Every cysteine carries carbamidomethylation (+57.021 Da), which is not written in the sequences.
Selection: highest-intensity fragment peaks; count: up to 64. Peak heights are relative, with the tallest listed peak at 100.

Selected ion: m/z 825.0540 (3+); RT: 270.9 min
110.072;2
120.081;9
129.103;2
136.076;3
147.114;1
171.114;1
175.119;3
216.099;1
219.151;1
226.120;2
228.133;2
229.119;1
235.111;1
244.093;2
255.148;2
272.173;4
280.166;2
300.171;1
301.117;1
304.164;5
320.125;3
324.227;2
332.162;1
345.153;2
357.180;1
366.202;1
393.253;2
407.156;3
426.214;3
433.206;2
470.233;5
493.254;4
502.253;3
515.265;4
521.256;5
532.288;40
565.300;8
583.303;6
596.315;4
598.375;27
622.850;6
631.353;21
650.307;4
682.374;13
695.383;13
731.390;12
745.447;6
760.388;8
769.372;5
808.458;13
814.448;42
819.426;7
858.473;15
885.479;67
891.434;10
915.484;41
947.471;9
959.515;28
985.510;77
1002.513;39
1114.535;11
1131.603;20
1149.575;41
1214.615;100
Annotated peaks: 175.119 y1, 304.164 y2, 631.353 y5, 760.388 y6, 985.510 y8, 493.254 y8++, 332.162 a3, 110.072 imm H
Proposed peptides:
- DMIEM[Oxidation]IVHGM[Oxidation]EGIPQEVIDER | 65%
- DM[Oxidation]IEMIVHGM[Oxidation]EGIPQEVIDER | 15%
- DM[Oxidation]IEM[Oxidation]IVHGMEGIPQEVIDER | 10%
Localization is not certain.
From protein: Zinc finger (C2H2 type) protein, putative (BN1205_033890, B9PSE3) | Species: Toxoplasma gondii | Measured neutral mass: 2472.140 Da

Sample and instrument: Species listed for the study: Homo sapiens and Toxoplasma gondii RH. Experimental condition: strain: RH AP2XII-1 mAID / AP2XI-2 mAID; material: infected human foreskin fibroblast cells; genotype: AP2XII-1 and AP2XI-2 conditional double knockdown (auxin-inducible degron); treatment: indole-3-acetic acid (AP2 depletion); time: 48 h; medium: DMEM with 10% fetal bovine serum. Proteolysis was carried out with trypsin. What were the spectra measured on? Q Exactive HF.